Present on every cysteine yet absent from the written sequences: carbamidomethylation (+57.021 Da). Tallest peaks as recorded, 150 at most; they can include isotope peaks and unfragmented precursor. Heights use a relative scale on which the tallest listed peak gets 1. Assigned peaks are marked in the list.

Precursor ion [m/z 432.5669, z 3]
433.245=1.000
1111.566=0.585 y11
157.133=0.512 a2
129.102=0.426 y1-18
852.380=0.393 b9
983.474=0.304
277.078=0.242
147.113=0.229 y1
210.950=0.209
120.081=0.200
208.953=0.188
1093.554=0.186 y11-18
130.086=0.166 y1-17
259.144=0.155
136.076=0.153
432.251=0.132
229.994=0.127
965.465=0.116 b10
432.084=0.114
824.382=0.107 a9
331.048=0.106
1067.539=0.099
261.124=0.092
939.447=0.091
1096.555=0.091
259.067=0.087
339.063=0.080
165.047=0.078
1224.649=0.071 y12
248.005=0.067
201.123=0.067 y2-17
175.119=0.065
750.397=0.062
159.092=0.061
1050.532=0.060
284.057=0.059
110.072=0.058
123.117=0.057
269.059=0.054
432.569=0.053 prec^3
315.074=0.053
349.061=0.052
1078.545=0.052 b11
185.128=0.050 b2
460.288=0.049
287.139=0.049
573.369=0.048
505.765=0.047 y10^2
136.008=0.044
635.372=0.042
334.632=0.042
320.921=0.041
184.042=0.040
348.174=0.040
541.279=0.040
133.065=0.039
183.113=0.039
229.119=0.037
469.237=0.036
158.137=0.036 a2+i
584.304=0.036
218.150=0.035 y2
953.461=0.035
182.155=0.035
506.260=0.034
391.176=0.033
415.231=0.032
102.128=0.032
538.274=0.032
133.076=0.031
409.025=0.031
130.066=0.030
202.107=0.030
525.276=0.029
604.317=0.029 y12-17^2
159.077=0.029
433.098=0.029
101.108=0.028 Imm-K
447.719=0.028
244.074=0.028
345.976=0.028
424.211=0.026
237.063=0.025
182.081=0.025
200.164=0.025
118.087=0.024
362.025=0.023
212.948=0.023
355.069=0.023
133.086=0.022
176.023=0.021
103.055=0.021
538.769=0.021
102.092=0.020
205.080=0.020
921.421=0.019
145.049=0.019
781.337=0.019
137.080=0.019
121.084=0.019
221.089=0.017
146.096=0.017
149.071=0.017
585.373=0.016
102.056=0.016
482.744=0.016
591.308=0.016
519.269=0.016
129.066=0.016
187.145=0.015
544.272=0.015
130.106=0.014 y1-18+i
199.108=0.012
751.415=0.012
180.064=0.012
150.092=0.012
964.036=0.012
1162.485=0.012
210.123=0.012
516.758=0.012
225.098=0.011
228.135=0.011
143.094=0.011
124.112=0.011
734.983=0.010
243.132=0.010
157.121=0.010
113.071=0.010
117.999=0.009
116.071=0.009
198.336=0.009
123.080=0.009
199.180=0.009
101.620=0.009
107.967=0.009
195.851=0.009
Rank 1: AITGASLAEILAK, carrying a calcium ion in place of two protons (+37.947 Da) at an undetermined site (confidence 0.90)
Source protein: Large ribosomal subunit protein eL24 (rpl24, Q8JGR4)
Protein positions: 81-93
Measured neutral mass: 1294.679 Da

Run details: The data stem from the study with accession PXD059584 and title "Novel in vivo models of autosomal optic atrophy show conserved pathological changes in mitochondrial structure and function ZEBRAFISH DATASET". Taxonomy: Danio rerio. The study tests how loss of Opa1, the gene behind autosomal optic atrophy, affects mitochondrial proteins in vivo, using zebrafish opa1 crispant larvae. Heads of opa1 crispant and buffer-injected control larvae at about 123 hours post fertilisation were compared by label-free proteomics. Experimental condition: material: larval heads. Digestion: trypsin. MS/MS acquired on Q Exactive. Fragments with a clear isotope pattern were recalculated as singly charged ions.